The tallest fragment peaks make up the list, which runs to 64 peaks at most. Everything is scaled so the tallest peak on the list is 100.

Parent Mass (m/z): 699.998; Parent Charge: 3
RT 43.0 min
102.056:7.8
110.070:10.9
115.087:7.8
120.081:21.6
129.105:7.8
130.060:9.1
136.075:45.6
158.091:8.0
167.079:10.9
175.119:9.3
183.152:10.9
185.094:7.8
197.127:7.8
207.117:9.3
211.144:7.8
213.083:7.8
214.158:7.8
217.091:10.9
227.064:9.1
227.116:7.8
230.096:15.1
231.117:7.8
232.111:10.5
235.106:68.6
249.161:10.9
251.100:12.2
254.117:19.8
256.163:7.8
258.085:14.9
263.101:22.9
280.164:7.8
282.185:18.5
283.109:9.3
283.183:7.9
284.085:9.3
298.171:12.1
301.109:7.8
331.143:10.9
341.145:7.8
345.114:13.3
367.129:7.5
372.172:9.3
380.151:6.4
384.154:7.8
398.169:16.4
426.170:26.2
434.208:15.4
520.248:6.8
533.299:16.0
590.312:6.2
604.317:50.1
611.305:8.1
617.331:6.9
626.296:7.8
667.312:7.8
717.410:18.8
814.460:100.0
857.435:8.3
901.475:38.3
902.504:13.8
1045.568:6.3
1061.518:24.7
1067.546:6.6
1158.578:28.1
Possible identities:
1) DFYIQDGTPC[Carbamidomethyl]SPLAVC[Carbamidomethyl]VR, probability 99%
Bond coverage: 10 of 17
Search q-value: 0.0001
Taxon: Oryctolagus cuniculus
Order not fixed by the main ion series: D1-F2, I4-Q5, D6-T8, A14-V17
Marked peaks: 120.08 -> F immonium, 136.08 -> Y immonium, 158.09 -> y1-NH3, 175.12 -> y1, 185.09 -> internal-SP, 211.14 -> internal-PL, 235.11 -> a2, 263.10 -> b2, 331.14 -> internal-AVC[Carbamidomethyl], 398.17 -> a3, 426.17 -> b3, 604.32 -> y5, 626.30 -> internal-PC[Carbamidomethyl]SPLA, 667.31 -> b5, 717.41 -> y6, 814.46 -> y7, 901.48 -> y8, 1061.52 -> y9, 1158.58 -> y10

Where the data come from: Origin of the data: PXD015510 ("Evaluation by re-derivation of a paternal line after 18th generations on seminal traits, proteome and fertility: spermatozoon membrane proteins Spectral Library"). Species: Oryctolagus cuniculus cuniculus. Recorded for this sample: strain: paternal line R; material: spermatozoa. The peptides come from proteins digested with trypsin. The instrument used was TripleTOF 5600.